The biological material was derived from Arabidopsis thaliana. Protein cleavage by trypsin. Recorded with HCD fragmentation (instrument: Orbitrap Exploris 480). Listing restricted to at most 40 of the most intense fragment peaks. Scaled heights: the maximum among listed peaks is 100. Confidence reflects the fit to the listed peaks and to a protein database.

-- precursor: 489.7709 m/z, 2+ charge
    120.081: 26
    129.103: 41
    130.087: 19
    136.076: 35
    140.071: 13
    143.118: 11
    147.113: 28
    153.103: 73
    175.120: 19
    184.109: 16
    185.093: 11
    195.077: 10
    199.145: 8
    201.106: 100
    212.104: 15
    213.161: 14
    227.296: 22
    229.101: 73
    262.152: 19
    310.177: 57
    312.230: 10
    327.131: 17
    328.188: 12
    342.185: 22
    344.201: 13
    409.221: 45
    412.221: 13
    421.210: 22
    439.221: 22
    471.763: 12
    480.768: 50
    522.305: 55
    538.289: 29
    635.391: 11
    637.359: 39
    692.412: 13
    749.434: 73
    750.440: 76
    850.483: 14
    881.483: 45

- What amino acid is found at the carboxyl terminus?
  The residue is arginine (R).

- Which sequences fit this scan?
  {"QTGGLLFSR": "99%"}

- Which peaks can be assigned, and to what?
  120.081,imm. F
175.120,y1
212.104,b2-H2O
262.152,y2
327.131,b4-NH3
409.221,y3
480.768,precursor-H2O++
522.305,y4
635.391,y5
692.412,y6
749.434,y7
850.483,y8
Probably mixed in: PMIVVEYK (2+), giving y1 147.113, b2 229.101, y2 310.177, b3 342.185, y3 439.221, y4 538.289, y5 637.359, y6 750.440, y7 881.483